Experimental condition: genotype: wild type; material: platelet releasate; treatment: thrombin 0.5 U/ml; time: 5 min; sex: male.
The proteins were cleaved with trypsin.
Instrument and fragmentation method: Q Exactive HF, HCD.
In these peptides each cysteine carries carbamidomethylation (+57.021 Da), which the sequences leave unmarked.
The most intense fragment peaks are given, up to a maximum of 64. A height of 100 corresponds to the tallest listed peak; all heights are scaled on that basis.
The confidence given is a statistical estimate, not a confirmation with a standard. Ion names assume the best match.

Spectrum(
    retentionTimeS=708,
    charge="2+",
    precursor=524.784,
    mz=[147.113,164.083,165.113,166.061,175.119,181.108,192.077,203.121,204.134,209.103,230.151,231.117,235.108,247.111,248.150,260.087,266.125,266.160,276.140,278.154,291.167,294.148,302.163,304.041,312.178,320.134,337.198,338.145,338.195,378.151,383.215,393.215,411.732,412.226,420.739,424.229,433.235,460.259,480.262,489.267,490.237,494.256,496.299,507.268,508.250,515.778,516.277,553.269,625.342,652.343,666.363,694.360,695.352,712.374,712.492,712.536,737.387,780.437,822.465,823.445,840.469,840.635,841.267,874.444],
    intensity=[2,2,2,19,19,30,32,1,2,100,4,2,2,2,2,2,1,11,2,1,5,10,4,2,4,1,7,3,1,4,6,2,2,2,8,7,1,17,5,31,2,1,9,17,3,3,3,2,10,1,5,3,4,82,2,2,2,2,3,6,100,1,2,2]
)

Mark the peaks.
175.119 is y_1 | 312.178 is y_2 | 383.215 is y_3 | 496.299 is y_4 | 625.342 is y_5 | 712.374 is y_6 | 840.469 is y_7 | 420.739 is y_7^2 | 489.267 is y_8^2 | 209.103 is b_2 | 337.198 is b_3 | 424.229 is b_4 | 553.269 is b_5 | 666.363 is b_6 | 737.387 is b_7 | 694.360 is y_6-H2O | 695.352 is y_6-NH3 | 822.465 is y_7-H2O | 823.445 is y_7-NH3 | 411.732 is y_7-H2O^2 | 412.226 is y_7-NH3^2 | 480.262 is y_8-H2O^2 | 181.108 is a_2 | 515.778 is p-H2O^2 | 516.277 is p-NH3^2 | 266.160 is HK internal

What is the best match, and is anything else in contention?
AHKSEIAHR
ID confidence: almost certain
Close rivals: none in contention

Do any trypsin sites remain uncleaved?
n = 1; after K3.

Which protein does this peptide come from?
Albumin (Alb, P07724), residues 26 to 34.

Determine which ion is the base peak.
Peak m/z 209.103 -> b_2: the first 2 residues (AH), charge 1+.